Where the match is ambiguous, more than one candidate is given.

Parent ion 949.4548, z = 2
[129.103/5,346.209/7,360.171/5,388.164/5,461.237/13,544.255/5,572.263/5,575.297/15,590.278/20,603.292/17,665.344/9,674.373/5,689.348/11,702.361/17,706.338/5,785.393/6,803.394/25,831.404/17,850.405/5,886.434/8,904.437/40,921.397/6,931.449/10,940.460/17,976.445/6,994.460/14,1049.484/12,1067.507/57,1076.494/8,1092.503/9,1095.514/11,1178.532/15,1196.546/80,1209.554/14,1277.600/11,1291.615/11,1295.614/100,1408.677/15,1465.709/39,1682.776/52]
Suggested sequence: SKGC[Carbamidomethyl]GIVEYTNVEDAQK (99%)
Modifications: carbamidomethylation on C4; Molecular formula: C79H128N22O30S; Theoretical neutral mass: 1896.8887 Da; Error: +3.3 ppm; Share of listed intensity explained: 83%; Protein's organism: Toxoplasma gondii; Neutral mass: 1896.895 Da; Residues the ladder does not order: S1-K2, G3-C4, G5-I6, A15-K17
Labelled peaks: 346.209 -> y3; 461.237 -> y4; 590.278 -> y5; 689.348 -> y6; 803.394 -> y7; 904.437 -> y8; 1067.507 -> y9; 1196.546 -> y10; 1295.614 -> y11; 1465.709 -> y13; 1682.776 -> y15; 603.292 -> b6; 702.361 -> b7; 831.404 -> b8; 994.460 -> b9; 1095.514 -> b10; 1209.554 -> b11; 129.103 -> y1-H2O; 572.263 -> y5-H2O; 886.434 -> y8-H2O; 1049.484 -> y9-H2O; 1178.532 -> y10-H2O; 1277.600 -> y11-H2O; 575.297 -> a6; 388.164 -> internal GC[Carbamidomethyl]GI

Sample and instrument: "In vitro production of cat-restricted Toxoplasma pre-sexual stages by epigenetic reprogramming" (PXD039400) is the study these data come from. Species in the dataset: Homo sapiens and Toxoplasma gondii RH. Sample conditions: strain: RH AP2XII-1 mAID / AP2XI-2 mAID; material: infected human foreskin fibroblast cells; genotype: AP2XII-1 and AP2XI-2 conditional double knockdown (auxin-inducible degron); treatment: indole-3-acetic acid (AP2 depletion); time: 48 h; medium: DMEM with 10% fetal bovine serum. Proteins were digested with trypsin. The experiment used Q Exactive HF as its mass spectrometer.